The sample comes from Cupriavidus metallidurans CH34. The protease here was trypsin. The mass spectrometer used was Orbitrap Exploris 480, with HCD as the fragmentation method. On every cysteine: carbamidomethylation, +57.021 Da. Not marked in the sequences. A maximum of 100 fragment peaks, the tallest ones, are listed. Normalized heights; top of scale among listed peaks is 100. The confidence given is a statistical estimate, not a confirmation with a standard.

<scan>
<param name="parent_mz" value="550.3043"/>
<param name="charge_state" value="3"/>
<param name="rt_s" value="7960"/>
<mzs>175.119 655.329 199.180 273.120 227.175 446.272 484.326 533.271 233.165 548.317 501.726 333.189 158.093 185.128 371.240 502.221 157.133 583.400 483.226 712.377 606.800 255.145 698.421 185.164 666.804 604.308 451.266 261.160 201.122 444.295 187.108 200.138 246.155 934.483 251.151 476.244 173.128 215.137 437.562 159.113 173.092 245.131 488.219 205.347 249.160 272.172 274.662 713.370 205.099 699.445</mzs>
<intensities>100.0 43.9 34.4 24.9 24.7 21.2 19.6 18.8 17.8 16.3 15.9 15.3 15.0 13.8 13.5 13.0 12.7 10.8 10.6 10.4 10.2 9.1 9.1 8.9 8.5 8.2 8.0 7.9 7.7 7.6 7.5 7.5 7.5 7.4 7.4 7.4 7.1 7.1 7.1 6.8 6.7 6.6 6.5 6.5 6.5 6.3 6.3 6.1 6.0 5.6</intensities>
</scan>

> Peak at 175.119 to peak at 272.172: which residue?
With a residue mass of 97.053, proline (P) matches the gap of 97.053.

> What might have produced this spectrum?
LITMTEYVDVIVPR [0.99]

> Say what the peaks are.
mz,ion
175.119,y1
199.180,a2
227.175,b2
484.326,y4
158.093,y1-NH3
371.240,y3
583.400,y5
255.145,y2-NH3
698.421,y6
272.172,y2

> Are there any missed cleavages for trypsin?
None present.

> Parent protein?
Gamma-glutamyl phosphate reductase (proA, Q1LJ33), residues 195 to 208.

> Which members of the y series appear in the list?
y1, y2, y3, y4, y5 and y6.